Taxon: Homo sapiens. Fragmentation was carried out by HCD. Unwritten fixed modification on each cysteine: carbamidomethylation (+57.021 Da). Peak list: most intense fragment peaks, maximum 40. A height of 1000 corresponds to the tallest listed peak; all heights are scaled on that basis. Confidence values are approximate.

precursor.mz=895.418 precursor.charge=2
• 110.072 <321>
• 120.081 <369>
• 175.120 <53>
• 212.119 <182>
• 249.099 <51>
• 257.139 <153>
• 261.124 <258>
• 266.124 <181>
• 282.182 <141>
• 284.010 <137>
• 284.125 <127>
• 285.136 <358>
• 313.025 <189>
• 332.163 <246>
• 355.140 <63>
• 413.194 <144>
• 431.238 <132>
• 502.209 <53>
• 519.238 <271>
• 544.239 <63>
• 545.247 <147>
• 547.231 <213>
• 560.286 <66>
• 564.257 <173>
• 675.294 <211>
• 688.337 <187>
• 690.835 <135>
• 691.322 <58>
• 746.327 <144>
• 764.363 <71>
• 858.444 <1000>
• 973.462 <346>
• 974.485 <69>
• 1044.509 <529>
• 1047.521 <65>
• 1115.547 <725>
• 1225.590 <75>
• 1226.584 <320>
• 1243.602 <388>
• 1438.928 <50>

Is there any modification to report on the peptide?
No.

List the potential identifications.
  FDFHQAADGIQEQQR - 99%

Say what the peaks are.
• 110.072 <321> imm(H)
• 120.081 <369> imm(F)
• 175.120 <53> y1
• 212.119 <182> unknown
• 249.099 <51> unknown
• 257.139 <153> internal FH-CO
• 261.124 <258> unknown
• 266.124 <181> internal HQ
• 282.182 <141> unknown
• 284.010 <137> unknown
• 284.125 <127> unknown
• 285.136 <358> internal FH
• 313.025 <189> unknown
• 332.163 <246> unknown
• 355.140 <63> unknown
• 413.194 <144> internal FHQ
• 431.238 <132> y3
• 502.209 <53> unknown
• 519.238 <271> a4
• 544.239 <63> unknown
• 545.247 <147> unknown
• 547.231 <213> b4
• 560.286 <66> y4
• 564.257 <173> unknown
• 675.294 <211> b5
• 688.337 <187> y5
• 690.835 <135> y12++
• 691.322 <58> unknown
• 746.327 <144> b6
• 764.363 <71> y13++
• 858.444 <1000> y7
• 973.462 <346> y8
• 974.485 <69> unknown
• 1044.509 <529> y9
• 1047.521 <65> unknown
• 1115.547 <725> y10
• 1225.590 <75> y11-H2O
• 1226.584 <320> y11-NH3
• 1243.602 <388> y11
• 1438.928 <50> unknown

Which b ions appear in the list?
b4, b5 and b6.